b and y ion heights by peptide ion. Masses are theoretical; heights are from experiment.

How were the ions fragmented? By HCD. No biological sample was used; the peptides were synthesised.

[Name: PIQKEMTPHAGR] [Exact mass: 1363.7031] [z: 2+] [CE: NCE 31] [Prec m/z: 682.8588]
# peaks
175.119,233 (y1)
211.144,203 (b2)
303.178,131 (y3)
339.203,564 (b3)
467.298,163 (b4)
513.761,126 (y9++)
537.289,669 (y5)
577.790,492 (y10++)
596.340,129 (b5)
634.332,248 (y11++)
638.337,362 (y6)
727.381,127 (b6)
769.377,577 (y7)
828.428,152 (b7)
898.420,1000 (y8)
1026.515,738 (y9)
1154.573,425 (y10)
END

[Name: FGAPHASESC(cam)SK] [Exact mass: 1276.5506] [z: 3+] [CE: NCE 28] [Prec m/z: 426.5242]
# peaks
147.113,97 (y1)
205.097,122 (b2)
234.145,47 (y2)
255.627,106 (b5++)
276.134,15 (b3)
453.193,352 (y8++)
481.208,63 (y4)
501.719,924 (y9++)
510.246,40 (b5)
537.238,118 (y10++)
565.748,1000 (y11++)
610.250,44 (y5)
697.282,228 (y6)
768.319,303 (y7)
905.378,112 (y8)
1002.431,18 (y9)
END

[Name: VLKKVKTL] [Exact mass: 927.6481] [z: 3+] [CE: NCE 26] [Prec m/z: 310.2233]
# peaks
132.102,128 (y1)
233.150,162 (y2)
358.755,510 (y6++)
361.245,142 (y3)
415.297,1000 (y7++)
460.313,92 (y4)
469.350,99 (b4)
588.408,717 (y5)
716.503,235 (y6)
END

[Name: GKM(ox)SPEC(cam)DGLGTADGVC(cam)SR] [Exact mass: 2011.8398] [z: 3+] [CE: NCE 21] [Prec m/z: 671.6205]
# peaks
175.119,79 (y1)
186.124,87 (b2)
262.151,65 (y2)
382.671,75 (y7++)
420.191,143 (b4)
422.182,351 (y3)
433.195,139 (y8++)
461.706,280 (y9++)
489.686,126 (b9++)
518.248,104 (y10++)
521.250,163 (y4)
546.228,643 (b10++)
574.739,276 (b11++)
578.271,521 (y5)
625.263,404 (b12++)
646.286,142 (b6)
660.782,492 (b13++)
693.298,1000 (y6)
718.295,272 (b14++)
746.806,133 (b15++)
764.336,716 (y7)
797.335,276 (y15++)
840.851,564 (y16++)
865.383,353 (y8)
921.344,112 (b8)
978.366,100 (b9)
1091.450,148 (b10)
1148.471,93 (b11)
END

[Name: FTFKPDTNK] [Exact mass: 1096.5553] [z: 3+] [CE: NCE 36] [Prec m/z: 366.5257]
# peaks
147.113,204 (y1)
249.123,91 (b2)
261.156,366 (y2)
287.645,28 (y5++)
351.693,20 (y6++)
362.203,521 (y3)
477.230,246 (y4)
574.283,1000 (y5)
702.378,148 (y6)
END

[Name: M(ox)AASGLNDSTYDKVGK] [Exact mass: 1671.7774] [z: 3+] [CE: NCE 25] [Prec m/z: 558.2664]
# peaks
147.113,169 (y1)
204.134,122 (y2)
219.080,420 (b2)
290.117,148 (b3)
449.237,113 (y8++)
547.254,149 (b6)
563.772,246 (y10++)
620.314,152 (y11++)
648.825,333 (y12++)
692.341,947 (y13++)
709.388,126 (y6)
727.860,1000 (y14++)
763.378,233 (y15++)
897.468,129 (y8)
END

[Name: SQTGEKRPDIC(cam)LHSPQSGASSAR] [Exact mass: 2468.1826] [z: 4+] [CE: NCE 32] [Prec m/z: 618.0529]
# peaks
175.119,106 (y1)
216.098,545 (b2)
420.220,107 (y4)
430.715,649 (y9++)
474.231,159 (y10++)
491.257,97 (y5)
537.263,217 (b14+++)
548.279,297 (y6)
569.614,79 (b15+++)
612.300,205 (b16+++)
635.311,616 (y7)
656.334,93 (y18+++)
660.318,84 (b18+++)
693.346,145 (b12++)
718.355,288 (y20+++)
752.038,1000 (y21+++)
761.875,208 (b13++)
763.369,159 (y8)
805.391,421 (b14++)
860.422,555 (y9)
947.454,151 (y10)
END

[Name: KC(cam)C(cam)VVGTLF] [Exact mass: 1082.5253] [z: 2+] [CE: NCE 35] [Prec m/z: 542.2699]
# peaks
166.086,1000 (y1)
274.620,20 (b4++)
279.170,360 (y2)
289.133,52 (b2)
324.154,70 (b5++)
352.665,36 (b6++)
403.188,56 (b7++)
449.164,49 (b3)
536.308,13 (y5)
548.232,324 (b4)
647.300,276 (b5)
704.322,187 (b6)
805.370,374 (b7)
918.454,119 (b8)
END

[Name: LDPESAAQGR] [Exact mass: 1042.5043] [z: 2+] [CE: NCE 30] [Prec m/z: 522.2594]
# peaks
175.119,24 (y1)
229.118,60 (b2)
232.140,11 (y2)
326.171,4 (b3)
360.199,16 (y3)
408.204,1000 (y8++)
431.236,34 (y4)
455.214,7 (b4)
465.717,44 (y9++)
502.273,35 (y5)
589.305,171 (y6)
718.348,60 (y7)
815.401,109 (y8)
869.400,14 (b9)
930.428,9 (y9)
END

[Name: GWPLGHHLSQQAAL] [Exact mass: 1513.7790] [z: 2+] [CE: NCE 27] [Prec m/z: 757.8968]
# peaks
132.102,66 (y1)
203.139,109 (y2)
244.108,317 (b2)
341.161,81 (b3)
454.245,70 (b4)
557.283,108 (b10++)
621.312,521 (b11++)
636.346,684 (y12++)
648.325,86 (b6)
656.831,1000 (b12++)
692.349,833 (b13++)
867.468,57 (y8)
898.468,109 (b8)
985.500,96 (b9)
1004.527,76 (y9)
1061.549,100 (y10)
1113.559,99 (b10)
1241.617,66 (b11)
1271.686,303 (y12)
END

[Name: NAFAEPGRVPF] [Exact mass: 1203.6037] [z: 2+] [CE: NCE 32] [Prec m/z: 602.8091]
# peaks
166.086,43 (y1)
186.087,168 (b2)
263.139,156 (y2)
333.156,345 (b3)
336.695,36 (y6++)
362.207,12 (y3)
404.193,73 (b4)
422.209,12 (b8++)
518.309,7 (y4)
533.235,9 (b5)
575.330,32 (y5)
672.383,1000 (y6)
801.425,238 (y7)
843.411,46 (b8)
872.462,463 (y8)
942.479,37 (b9)
1019.531,164 (y9)
END

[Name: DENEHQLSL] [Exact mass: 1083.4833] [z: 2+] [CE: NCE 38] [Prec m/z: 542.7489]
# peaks
110.071,475 (Imm-H)
132.102,916 (y1)
219.134,888 (y2)
245.077,417 (b2)
359.120,126 (b3)
488.162,132 (b4)
597.336,93 (y5)
625.221,701 (b5)
753.280,1000 (b6)
840.421,42 (y7)
866.364,193 (b7)
953.396,44 (b8)
END